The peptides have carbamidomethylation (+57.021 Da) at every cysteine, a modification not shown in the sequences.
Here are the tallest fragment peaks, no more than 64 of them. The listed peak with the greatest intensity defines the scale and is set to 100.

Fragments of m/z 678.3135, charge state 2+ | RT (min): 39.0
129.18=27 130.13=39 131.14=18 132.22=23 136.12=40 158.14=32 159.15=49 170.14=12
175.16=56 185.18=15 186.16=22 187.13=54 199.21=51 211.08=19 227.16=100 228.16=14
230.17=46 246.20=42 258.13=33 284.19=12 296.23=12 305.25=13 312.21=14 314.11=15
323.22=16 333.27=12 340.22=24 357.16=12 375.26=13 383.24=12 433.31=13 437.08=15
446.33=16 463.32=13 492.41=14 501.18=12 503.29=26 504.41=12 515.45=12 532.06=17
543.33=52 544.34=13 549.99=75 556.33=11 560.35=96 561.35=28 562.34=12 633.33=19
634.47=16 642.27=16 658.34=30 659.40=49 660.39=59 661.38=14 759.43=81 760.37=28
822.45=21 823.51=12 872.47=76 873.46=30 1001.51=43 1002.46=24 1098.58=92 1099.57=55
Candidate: AWPEITDCAHR
Confidence: confident
Not ruled out: none found
Modified residues: only the fixed ones; Chemical formula: C58H86N18O18S; Theoretical neutral mass: 1354.6088 Da; Mass error: +2.7 ppm; Bonds covered: 9 of 10; Measured neutral mass: 1354.612 Da; Residues the ladder does not order: A1-W2
Assigned peaks:
* 159.15 = imm. W
* 175.16 = y1
* 230.17 = a2
* 258.13 = b2
* 312.21 = y2
* 383.24 = y3
* 543.33 = y4
* 544.34 = y4 M+1
* 549.99 = y9 2+
* 658.34 = y5
* 759.43 = y6
* 760.37 = y6 M+1
* 872.47 = y7
* 873.46 = y7 M+1
* 1001.51 = y8
* 1002.46 = y8 M+1
* 1098.58 = y9
* 1099.57 = y9 M+1

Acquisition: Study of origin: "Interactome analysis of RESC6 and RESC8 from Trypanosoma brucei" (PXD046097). The sample analysed here came from Trypanosoma brucei. Conditions of this sample: strain: procyclic form 29-13; material: mitochondrial extract; extract: streptavidin pulldown of biotinylated proteins; genotype: parental (no TurboID). The proteins were cleaved with trypsin. Instrument = Orbitrap Fusion Lumos; fragmentation = HCD. Fragment tolerance: 0.5 m/z.